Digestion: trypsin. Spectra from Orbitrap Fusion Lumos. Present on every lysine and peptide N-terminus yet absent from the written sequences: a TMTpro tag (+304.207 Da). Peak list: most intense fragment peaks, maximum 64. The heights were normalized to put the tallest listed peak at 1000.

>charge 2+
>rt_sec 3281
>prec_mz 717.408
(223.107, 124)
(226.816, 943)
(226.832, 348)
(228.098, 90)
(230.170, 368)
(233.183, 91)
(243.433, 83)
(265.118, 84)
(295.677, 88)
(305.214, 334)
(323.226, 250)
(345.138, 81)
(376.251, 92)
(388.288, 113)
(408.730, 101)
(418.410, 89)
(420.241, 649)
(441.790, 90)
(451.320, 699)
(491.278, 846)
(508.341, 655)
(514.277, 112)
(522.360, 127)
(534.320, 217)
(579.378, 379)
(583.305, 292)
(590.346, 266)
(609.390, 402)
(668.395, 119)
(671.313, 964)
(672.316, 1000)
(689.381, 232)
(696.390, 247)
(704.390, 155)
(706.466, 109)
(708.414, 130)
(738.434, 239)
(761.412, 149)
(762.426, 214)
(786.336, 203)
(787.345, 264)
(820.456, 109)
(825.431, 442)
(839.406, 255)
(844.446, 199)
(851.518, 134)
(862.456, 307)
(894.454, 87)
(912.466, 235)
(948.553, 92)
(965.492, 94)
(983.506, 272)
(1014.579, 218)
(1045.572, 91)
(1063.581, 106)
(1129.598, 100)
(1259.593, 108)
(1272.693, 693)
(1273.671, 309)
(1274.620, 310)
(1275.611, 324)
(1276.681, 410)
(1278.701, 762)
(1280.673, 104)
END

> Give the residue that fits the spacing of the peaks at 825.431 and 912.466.
That is a gap of 87.035, so it matches serine (S) (residue mass 87.032).

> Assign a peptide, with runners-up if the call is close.
DYLQ[Deamidated]SAK
Confidence: high

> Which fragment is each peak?
305.21	whole tag
420.24	b(1)
451.32	y(1)
522.36	y(2)
583.31	b(2)
609.39	y(3)
668.40	a(3)
696.39	b(3)
738.43	y(4)
825.43	b(4)
851.52	y(5)
894.45	b(5)-H2O
912.47	b(5)
965.49	b(6)-H2O
983.51	b(6)
1014.58	y(6)

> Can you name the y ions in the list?
y1, y2, y3, y4, y5 and y6.

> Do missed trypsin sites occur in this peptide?
Missed sites: 0.

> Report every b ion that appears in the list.
b1, b2, b3, b4, b5 and b6.